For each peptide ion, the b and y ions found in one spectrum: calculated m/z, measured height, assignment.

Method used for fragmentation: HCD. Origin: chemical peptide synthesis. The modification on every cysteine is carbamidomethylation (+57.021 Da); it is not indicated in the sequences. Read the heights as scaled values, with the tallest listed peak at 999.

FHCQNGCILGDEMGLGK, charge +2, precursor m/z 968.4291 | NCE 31
147.113 82 y1
204.134 432 y2
285.135 999 b2
317.218 133 y3
374.240 303 y4
445.165 287 b3
505.280 166 y5
573.224 56 b4
634.323 147 y6
687.267 81 b5
744.288 45 b6
749.350 56 y7
806.371 266 y8
894.895 17 y16++
904.319 80 b7
919.455 157 y9
1017.403 98 b8
1032.539 38 y10
1130.487 49 b9
1192.570 15 y11
1249.592 64 y12
1302.535 24 b11
1363.634 29 y13
1431.578 25 b12
1651.724 28 y15

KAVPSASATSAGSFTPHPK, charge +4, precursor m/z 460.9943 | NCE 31
147.113 272 y1
191.116 219 y3++
200.139 47 b2
239.642 97 y4++
244.166 999 y2
299.208 491 b3
321.184 47 b7++
381.224 264 y3
396.261 93 b4
407.216 49 y7++
407.227 49 b9++
435.727 145 y8++
471.246 108 y9++
478.277 959 y4
483.293 348 b5
514.762 96 y10++
514.772 96 b12++
554.330 459 b6
565.285 105 y11++
579.325 345 y5
641.362 247 b7
712.399 215 b8
726.393 358 y6
813.425 258 y7
870.447 650 y8
941.484 257 y9
1028.516 161 y10

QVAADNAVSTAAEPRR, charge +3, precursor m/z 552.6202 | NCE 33
175.119 203 y1
214.640 31 y3++
228.134 80 b2
428.273 114 y3
444.238 234 y8++
493.773 128 y9++
529.291 188 y10++
586.313 498 y11++
643.826 412 y12++
679.345 434 y13++
714.863 999 y14++
764.397 87 y15++
887.469 83 y8

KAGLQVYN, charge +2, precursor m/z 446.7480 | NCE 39
133.061 999 y1
200.139 135 b2
249.655 58 b5++
257.161 104 b3
296.124 154 y2
370.245 233 b4
498.303 452 b5
597.372 418 b6
760.435 16 b7

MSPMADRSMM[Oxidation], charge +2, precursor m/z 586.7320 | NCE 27
166.053 33 y1
219.080 65 b2
297.094 6 y2
316.133 7 b3
384.126 6 y3
429.169 8 y7++
447.173 7 b4
477.696 999 y8++
518.210 6 b5
521.212 77 y9++
540.227 15 y4
655.254 53 y5
726.291 201 y6
789.338 4 b7
857.331 116 y7
876.370 4 b8
954.384 184 y8
1041.416 39 y9